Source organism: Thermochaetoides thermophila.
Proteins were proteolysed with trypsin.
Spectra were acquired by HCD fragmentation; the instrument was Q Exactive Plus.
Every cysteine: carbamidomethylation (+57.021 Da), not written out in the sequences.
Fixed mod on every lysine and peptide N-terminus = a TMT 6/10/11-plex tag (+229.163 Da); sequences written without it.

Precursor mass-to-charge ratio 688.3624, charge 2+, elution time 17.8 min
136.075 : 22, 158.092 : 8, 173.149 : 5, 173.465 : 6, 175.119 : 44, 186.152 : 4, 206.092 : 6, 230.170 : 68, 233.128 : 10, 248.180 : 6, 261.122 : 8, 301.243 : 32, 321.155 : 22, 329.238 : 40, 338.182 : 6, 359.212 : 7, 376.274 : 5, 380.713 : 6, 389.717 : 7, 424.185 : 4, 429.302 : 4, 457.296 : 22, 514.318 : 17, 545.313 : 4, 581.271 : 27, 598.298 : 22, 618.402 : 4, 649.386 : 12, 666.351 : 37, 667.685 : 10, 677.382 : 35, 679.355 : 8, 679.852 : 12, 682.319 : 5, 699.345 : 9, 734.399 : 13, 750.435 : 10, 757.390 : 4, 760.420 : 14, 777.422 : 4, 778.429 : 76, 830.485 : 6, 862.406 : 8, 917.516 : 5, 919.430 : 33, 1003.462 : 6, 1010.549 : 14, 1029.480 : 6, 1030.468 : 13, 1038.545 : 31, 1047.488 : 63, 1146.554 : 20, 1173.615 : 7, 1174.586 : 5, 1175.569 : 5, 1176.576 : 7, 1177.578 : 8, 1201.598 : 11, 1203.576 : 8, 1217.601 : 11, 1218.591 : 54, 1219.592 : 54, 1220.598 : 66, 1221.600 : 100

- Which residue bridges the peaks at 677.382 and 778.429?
  A gap of 101.047 fits threonine (T), residue mass 101.048.

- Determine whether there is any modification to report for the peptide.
  Nope.

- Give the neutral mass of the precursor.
  By the relation M = (m/z − 1.00728) × 2, M is 1374.710 Da.

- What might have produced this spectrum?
  VQGYTPYYR (very high, 99%)

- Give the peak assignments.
  175.119 = y1, 338.182 = y2, 598.298 = y4, 699.345 = y5, 862.406 = y6, 919.430 = y7, 1047.488 = y8, 329.238 = b1, 457.296 = b2, 514.318 = b3, 677.382 = b4, 778.429 = b5, 1038.545 = b7, 1201.598 = b8, 158.092 = y1-NH3, 321.155 = y2-NH3, 581.271 = y4-NH3, 682.319 = y5-NH3, 1029.480 = y8-H2O, 1030.468 = y8-NH3, 760.420 = b5-H2O, 301.243 = a1, 429.302 = a2, 649.386 = a4, 750.435 = a5, 1010.549 = a7, 1173.615 = a8, 679.355 = prec-H2O++, 679.852 = prec-NH3++, 233.128 = int. PY-CO, 261.122 = int. PY, 424.185 = int. PYY, 136.075 = imm. Y, 230.170 = tag ion
Probably mixed in: EVSPDELK, charge 2, m/z 687.90; its peaks: 376.274 = y1, 545.313 = b3, 618.402 = y3, 757.390 = b5, 830.485 = y5, 917.516 = y6